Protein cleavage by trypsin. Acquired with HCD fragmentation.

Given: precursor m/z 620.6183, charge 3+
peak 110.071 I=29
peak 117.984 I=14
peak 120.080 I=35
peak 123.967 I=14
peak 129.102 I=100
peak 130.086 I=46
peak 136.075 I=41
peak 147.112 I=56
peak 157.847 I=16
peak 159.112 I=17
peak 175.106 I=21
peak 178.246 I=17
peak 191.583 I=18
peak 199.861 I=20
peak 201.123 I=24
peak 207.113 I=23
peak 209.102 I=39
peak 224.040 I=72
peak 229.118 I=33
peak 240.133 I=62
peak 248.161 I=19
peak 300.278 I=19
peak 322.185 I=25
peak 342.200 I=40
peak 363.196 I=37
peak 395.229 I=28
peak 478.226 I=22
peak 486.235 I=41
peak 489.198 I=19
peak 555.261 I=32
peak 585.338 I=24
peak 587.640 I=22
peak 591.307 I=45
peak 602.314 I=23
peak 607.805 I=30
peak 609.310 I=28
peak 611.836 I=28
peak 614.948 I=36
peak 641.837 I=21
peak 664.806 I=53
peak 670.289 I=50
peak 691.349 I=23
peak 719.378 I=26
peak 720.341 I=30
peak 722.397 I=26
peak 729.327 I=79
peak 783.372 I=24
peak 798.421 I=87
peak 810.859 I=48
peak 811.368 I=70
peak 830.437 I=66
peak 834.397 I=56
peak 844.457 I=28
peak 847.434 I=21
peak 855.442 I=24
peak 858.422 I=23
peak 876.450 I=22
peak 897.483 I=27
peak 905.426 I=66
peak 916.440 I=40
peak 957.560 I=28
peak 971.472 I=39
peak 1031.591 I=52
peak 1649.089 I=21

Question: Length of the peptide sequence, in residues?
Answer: Residue count: 15.

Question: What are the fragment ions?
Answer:
y3: 363.196
y4: 478.226
y5: 591.307
y6: 719.378
y7: 834.397
y8(2+): 486.235
y11(2+): 664.806
y12(2+): 729.327
y13(2+): 810.859
b2: 240.133
parent-17(3+): 614.948
immonium H: 110.071
immonium Y: 136.075
y13(2+)+i: 811.368

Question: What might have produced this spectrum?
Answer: (-17.03)-QKYEDLEHDQLDSTR
Match probability: 0.99
Competing matches: none close

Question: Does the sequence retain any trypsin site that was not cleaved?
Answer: 1 missed, following K2.

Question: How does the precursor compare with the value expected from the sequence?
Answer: The calculated m/z equals 620.6184; accordingly, the error equals -0.1 ppm.

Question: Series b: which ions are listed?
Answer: b2.